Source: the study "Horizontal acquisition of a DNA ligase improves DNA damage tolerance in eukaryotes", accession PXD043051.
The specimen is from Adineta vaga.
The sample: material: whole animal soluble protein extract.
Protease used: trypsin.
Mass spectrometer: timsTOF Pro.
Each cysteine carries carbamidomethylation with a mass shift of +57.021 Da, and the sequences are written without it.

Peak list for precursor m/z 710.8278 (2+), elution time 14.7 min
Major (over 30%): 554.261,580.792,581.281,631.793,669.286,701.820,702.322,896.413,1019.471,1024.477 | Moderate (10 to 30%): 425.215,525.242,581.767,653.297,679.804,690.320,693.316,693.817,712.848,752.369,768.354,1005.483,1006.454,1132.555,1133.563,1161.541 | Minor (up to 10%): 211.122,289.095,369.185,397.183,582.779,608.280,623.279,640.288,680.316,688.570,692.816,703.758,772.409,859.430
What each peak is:
mz,ion
425.215,y3 +YSR
554.261,y4 +E
669.286,y5 +D
768.354,y6 +V
896.413,y7 +Q
1024.477,y8 +Q
1161.541,y9 +H
631.793,y10^2 +T
397.183,b4
525.242,b5 +Q
653.297,b6 +Q
752.369,b7 +V
1006.454,y8-H2O
623.279,y10-NH3^2
701.820,parent-H2O^2
702.322,parent-NH3^2
Proposed sequence: GTTHQQVDEYSR - near certain
PTMs: none | Mass error: +2.2 ppm | Bond coverage: 8 of 11 | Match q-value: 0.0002